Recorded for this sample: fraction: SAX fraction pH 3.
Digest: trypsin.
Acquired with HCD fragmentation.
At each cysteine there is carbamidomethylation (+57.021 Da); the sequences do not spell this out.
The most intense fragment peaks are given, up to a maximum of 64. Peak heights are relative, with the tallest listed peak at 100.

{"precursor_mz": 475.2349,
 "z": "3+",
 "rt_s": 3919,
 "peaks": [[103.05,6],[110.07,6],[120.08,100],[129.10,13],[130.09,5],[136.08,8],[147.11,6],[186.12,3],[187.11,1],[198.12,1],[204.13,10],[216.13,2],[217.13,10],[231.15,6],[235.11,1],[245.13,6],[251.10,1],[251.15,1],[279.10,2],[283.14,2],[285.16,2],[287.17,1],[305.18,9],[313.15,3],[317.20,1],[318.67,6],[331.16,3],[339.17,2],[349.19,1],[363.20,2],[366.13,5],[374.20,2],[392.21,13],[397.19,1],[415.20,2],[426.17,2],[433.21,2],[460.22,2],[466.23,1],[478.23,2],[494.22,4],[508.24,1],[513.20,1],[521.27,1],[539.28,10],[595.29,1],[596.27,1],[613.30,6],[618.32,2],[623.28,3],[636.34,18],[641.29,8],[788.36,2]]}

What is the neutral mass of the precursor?
Take the m/z, subtract 1.00728, multiply what remains by 3, and you get 1422.683 Da.

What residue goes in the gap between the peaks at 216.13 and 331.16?
Gap: 115.03 | Match: aspartate (D) | Residue mass: 115.03

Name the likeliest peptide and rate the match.
1) KSDYFFPFSTGK (99%)

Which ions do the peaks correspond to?
147.11 [y1], 204.13 [y2], 305.18 [y3], 392.21 [y4], 539.28 [y5], 636.34 [y6], 318.67 [y6++], 216.13 [b2], 331.16 [b3], 494.22 [b4], 641.29 [b5], 788.36 [b6], 129.10 [y1-H2O], 130.09 [y1-NH3], 186.12 [y2-H2O], 187.11 [y2-NH3], 287.17 [y3-H2O], 374.20 [y4-H2O], 521.27 [y5-H2O], 618.32 [y6-H2O], 596.27 [y10-NH3++], 198.12 [b2-H2O], 313.15 [b3-H2O], 623.28 [b5-H2O], 466.23 [a4], 613.30 [a5], 217.13 [int(FP-CO)], 235.11 [int(FS)], 245.13 [int(FP)], 251.10 [int(DY-CO)], 279.10 [int(DY)], 366.13 [int(SDY)], 426.17 [int(DYF)], 433.21 [int(PFST)], 513.20 [int(SDYF)], 120.08 [immonium F], 136.08 [immonium Y]

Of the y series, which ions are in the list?
y1, y2, y3, y4, y5 and y6.

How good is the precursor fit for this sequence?
Referenced to the computed m/z of 475.2346, the error is +0.6 ppm.

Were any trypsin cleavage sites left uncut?
1, C-terminal to K1.